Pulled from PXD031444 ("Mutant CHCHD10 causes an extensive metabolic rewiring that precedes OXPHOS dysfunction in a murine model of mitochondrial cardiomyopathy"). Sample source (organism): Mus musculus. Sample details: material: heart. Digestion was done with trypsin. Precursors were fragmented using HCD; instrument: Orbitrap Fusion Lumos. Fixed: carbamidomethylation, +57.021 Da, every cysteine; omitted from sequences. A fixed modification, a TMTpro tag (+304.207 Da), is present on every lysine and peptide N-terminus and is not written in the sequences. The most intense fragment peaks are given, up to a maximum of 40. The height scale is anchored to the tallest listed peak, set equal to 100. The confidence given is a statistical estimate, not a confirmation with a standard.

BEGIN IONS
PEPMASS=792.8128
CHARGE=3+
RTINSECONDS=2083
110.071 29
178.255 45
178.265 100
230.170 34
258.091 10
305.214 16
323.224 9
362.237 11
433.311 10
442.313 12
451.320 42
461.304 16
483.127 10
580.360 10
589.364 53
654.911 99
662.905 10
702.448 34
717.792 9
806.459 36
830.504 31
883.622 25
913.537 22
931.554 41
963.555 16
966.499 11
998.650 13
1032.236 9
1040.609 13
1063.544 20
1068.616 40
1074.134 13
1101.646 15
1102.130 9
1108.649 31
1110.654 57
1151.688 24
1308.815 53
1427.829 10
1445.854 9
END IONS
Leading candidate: GVQLQTHPNVDKK (99%)
Modifications: only the fixed ones | Molecular formula: C87[13C]21H181N23[15N]6O29 | Monoisotopic mass: 2375.4107 Da | Share of listed intensity explained: 53% | Bond coverage: 10 of 12 | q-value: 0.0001 | From protein: Coatomer subunit delta (Arcn1, Q5XJY5) | Order not shown by the fragments: P8-V10
Assignments:
| m/z | ion |
|---|---|
| 110.071 | imm(H) |
| 305.214 | cleaved tag |
| 362.237 | b1 |
| 433.311 | a2 |
| 442.313 | y2(2+) |
| 451.320 | y1 |
| 461.304 | b2 |
| 589.364 | b3 |
| 654.911 | y6(2+) |
| 702.448 | b4 |
| 830.504 | b5 |
| 883.622 | y2 |
| 913.537 | b6-H2O |
| 931.554 | b6 |
| 963.555 | b12(2+) |
| 998.650 | y3 |
| 1068.616 | b7 |
| 1308.815 | y6 |